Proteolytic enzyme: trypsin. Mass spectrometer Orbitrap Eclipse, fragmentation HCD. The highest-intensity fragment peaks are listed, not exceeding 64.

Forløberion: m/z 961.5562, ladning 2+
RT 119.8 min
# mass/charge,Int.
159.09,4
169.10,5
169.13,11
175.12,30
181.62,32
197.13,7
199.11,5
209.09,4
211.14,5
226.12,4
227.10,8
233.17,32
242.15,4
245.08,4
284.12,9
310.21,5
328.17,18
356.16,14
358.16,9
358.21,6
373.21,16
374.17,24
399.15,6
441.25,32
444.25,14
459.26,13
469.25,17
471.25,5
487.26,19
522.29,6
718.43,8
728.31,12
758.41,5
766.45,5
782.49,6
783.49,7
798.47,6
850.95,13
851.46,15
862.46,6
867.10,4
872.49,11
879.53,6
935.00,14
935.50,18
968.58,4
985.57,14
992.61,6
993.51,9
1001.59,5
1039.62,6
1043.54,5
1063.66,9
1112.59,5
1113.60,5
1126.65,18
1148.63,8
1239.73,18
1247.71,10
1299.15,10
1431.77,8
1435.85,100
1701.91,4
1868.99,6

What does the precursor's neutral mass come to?
With 1.00728 as the proton mass, (m/z − 1.00728) × 2 = 1921.098 Da.

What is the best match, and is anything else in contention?
1. EPFIPVLSAAVQLIAPEK (prob. 0.99)

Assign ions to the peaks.
* 373.21 = y3
* 444.25 = y4
* 798.47 = y7
* 968.58 = y9
* 1039.62 = y10
* 1126.65 = y11
* 1239.73 = y12
* 1435.85 = y14
* 718.43 = y14 2+
* 227.10 = b2
* 374.17 = b3
* 487.26 = b4
* 879.53 = y8-H2O
* 209.09 = b2-H2O
* 356.16 = b3-H2O
* 469.25 = b4-H2O
* 199.11 = a2
* 459.26 = a4
* 242.15 = AAV internal
* 310.21 = IPV internal
* 358.21 = PFI internal

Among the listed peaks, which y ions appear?
y3, y4, y7, y9, y10, y11, y12 and y14.

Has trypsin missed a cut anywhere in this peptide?
No missed sites.